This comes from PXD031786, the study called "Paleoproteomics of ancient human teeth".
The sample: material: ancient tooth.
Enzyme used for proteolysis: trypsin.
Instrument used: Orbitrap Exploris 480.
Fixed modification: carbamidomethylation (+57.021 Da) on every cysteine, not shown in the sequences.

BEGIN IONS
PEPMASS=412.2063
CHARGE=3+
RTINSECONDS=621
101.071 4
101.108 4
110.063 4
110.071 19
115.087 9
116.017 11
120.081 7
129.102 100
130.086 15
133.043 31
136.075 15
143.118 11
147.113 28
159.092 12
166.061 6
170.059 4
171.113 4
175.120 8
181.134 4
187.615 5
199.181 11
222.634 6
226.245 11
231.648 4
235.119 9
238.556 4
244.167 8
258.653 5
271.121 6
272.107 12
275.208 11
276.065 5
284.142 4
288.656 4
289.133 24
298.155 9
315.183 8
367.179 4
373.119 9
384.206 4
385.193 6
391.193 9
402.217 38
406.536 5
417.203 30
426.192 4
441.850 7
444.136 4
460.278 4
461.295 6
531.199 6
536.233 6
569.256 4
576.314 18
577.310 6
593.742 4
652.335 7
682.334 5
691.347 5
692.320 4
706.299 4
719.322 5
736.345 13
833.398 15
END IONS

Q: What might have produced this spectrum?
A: CKIPCN(deam)WKK (very strong, 98%)

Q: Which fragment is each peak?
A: Imm-K at 101.108, y1-H2O at 129.102, y1-NH3 at 130.086, a1 at 133.043, y1 at 147.113, Imm-W at 159.092, y3-NH3++ at 222.634, b2-H2O at 271.121, b2-NH3 at 272.107, y2 at 275.208, internal CN(deam) at 276.065, b2 at 289.133, internal WK at 315.183, internal PCN(deam) at 373.119, b3-H2O at 384.206, b3-NH3 at 385.193, b3 at 402.217, precursor-NH3+++ at 406.536, y6++ at 417.203, y4 at 576.314, y5-NH3 at 719.322, y5 at 736.345, y6 at 833.398

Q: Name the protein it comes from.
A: Pleiotrophin (PTN, P21246), residues 85 to 93.